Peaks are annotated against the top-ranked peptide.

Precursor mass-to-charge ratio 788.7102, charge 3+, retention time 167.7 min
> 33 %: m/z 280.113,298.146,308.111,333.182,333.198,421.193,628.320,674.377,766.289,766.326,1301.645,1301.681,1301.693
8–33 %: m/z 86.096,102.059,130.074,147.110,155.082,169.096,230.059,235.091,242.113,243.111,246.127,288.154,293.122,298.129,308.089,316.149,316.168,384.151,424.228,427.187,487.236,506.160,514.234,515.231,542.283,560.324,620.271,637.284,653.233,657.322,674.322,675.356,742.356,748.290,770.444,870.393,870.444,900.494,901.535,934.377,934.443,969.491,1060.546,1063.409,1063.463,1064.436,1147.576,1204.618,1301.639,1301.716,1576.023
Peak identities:
86.096 immonium L/I
102.059 immonium E
147.110 y1
155.082 int(PG)
169.096 int(PA)
242.113 int(PGS)
243.111 int(NQ)
280.113 a2
298.146 int(EPA)
308.111 b2
316.168 y2-17
333.198 y2
421.193 b3
427.187 int(EPAE)
515.231 int(PGSC[+57.0215]L)
560.324 y4
628.320 int(PGSC[+57.0215]LL)
637.284 b5
657.322 y5-17
674.377 y5
742.356 y13-18^2+
748.290 b6-18
766.326 b6
770.444 y6-17
934.377 b8
1060.546 y8
1063.463 b9
1147.576 y9
1204.618 y10
1301.681 y11
Leading candidate: C[+57.0215]FITDEPAEPGSC[+57.0215]LLNQVWK (prob. 0.99)
Elemental formula: C104H158N26O33S2
Calculated monoisotopic mass: 2363.0926 Da
Error: +6.8 ppm
Backbone bonds with an ion: 13 of 19
Precursor neutral mass: 2363.109 Da

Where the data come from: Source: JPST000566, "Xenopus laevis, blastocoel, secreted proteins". The sample derives from Xenopus laevis. Proteome analysis of blastocoel fluid from Xenopus laevis embryos to identify secreted proteins, using sensitive nanoLC-MS/MS with miniaturized spray columns. Enzyme used for proteolysis: trypsin.